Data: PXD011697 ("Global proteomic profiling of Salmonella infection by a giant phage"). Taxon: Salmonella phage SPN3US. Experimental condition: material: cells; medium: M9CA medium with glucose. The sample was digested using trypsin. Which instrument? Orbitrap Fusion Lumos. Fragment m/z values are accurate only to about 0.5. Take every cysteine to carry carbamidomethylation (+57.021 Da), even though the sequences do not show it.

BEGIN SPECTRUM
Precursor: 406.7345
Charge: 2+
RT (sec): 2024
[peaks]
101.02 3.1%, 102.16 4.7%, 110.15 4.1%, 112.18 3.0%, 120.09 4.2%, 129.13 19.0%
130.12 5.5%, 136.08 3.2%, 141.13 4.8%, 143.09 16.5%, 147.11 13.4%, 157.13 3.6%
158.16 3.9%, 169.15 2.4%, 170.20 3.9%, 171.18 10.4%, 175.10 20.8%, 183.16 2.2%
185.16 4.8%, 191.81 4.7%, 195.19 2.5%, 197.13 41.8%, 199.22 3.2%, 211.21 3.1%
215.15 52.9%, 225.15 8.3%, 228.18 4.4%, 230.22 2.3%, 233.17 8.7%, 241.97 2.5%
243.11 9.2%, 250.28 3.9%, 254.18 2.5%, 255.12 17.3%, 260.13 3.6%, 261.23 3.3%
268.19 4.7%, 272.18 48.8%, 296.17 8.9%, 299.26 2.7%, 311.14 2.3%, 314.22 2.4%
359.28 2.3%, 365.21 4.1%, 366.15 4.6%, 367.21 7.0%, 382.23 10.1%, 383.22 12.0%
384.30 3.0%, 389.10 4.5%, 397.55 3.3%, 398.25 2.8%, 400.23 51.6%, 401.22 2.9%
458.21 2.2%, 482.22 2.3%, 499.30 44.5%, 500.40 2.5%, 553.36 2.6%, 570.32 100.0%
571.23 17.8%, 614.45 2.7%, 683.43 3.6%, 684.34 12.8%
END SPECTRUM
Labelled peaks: y1 +R 175.10; y2 +P 272.18; y3 +Q 400.23; y4 +V 499.30; y5 +A 570.32; y6 +L 683.43; b2 +EL 243.11; b3 +A 314.22; y1-H2O 157.13; y2-H2O 254.18; y2-NH3 255.12; y3-H2O 382.23; y3-NH3 383.22; y4-NH3 482.22; b2-H2O 225.15; b3-H2O 296.17; a2 215.15; y3-NH3 13C 384.30; y3 13C 401.22; y4 13C 500.40; y5 13C 571.23
Putative peptide: ELAVQPR (99%)
Modifications: none
Monoisotopic mass: 811.4552 Da
Precursor error: -0.9 ppm
Cleavages seen: 6 of 6
Protein's organism: Salmonella phage